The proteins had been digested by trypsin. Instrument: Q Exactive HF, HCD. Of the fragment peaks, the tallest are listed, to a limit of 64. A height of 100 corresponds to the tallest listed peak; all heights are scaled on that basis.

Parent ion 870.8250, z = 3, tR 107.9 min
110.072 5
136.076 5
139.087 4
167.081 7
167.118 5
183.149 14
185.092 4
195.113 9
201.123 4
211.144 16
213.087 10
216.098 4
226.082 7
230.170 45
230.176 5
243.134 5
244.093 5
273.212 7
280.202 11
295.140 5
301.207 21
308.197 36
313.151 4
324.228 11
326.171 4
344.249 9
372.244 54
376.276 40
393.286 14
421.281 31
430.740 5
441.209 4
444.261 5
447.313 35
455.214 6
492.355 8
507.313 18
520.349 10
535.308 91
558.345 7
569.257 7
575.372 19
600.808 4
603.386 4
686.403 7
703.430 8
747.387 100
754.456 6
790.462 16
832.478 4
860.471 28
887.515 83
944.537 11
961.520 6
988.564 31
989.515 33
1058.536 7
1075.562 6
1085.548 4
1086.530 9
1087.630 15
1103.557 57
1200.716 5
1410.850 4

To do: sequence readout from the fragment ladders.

At charge 3+, a precursor m/z of 870.8250 gives a neutral mass of 2609.453 Da.

For the y series, read from the C-terminus and start from water plus a proton (19.018):
y1 376.276: +357.258 = K(+229.16)
y2 447.313: +71.037 = A
y3 575.372: +128.059 = Q
y4 703.430: +128.058 = Q
y5 790.462: +87.032 = S
y6 887.515: +97.053 = P
y7 988.564: +101.049 = T
y8 1087.630: +99.066 = V
y9 1200.716: +113.086 = L/I
y11 1410.850: +210.134 = a gap that fits L/I + P (order open)
Beyond the last y ion, up to the whole peptide (MH+): 1199.61 = residues left unassigned

b ladder (N-terminus first), start = proton (1.007):
b1 301.207: +300.200 = A with the terminal +229.16
b2 372.244: +71.037 = A
b3 535.308: +163.064 = Y
b5 747.387: +212.079 = a gap that fits D + P (order open)
b6 860.471: +113.084 = L/I
b7 989.515: +129.044 = E
b8 1103.557: +114.042 = N

From b 1103.557, y 1410.850 and the neutral mass: 97.06 = P

Partial sequence: (tmt)-AAY[212.079]LENP[210.134]LVTPSQQAK(tmt). Leu and Ile weigh the same, so both are written L.

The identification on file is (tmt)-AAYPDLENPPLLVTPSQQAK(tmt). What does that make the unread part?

Gap 212.079 -> PD (212.080)
Gap 210.134 -> PL (210.137)
Its calculated mass is 2609.447 Da, and the precursor gives 2609.453.

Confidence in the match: 99%
Explained peaks: 136.076: immonium Y, 167.081: internal PS-H2O, 167.118: internal PP-CO, 183.149: internal PL-CO, 185.092: internal PS, 195.113: internal PP, 201.123: internal VT, 211.144: internal PL, 213.087: internal PD, 216.098: internal SQ, 226.082: internal EN-H2O, 230.170: intact tag, 243.134: internal LE, 244.093: internal EN, 273.212: a1+, 295.140: internal PSQ-H2O, 301.207: b1+, 308.197: internal PPL, 313.151: internal PSQ, 324.228: internal PLL, 326.171: internal PDL, 344.249: a2+, 372.244: b2+, 376.276: y1+, 421.281: internal PPLL, 441.209: internal PSQQ, 444.261: y6++, 447.313: y2+, 455.214: internal PDLE, 507.313: a3+, 520.349: internal PPLLV, 535.308: b3+, 558.345: y3-NH3+, 569.257: internal PDLEN, 575.372: y3+, 686.403: y4-NH3+, 703.430: y4+, 747.387: b5+, 754.456: y12++, 790.462: y5+, 832.478: a6+, 860.471: b6+, 887.515: y6+, 961.520: a7+, 988.564: y7+, 989.515: b7+, 1075.562: a8+, 1085.548: b8-H2O+, 1086.530: b8-NH3+, 1087.630: y8+, 1103.557: b8+, 1200.716: y9+, 1410.850: y11+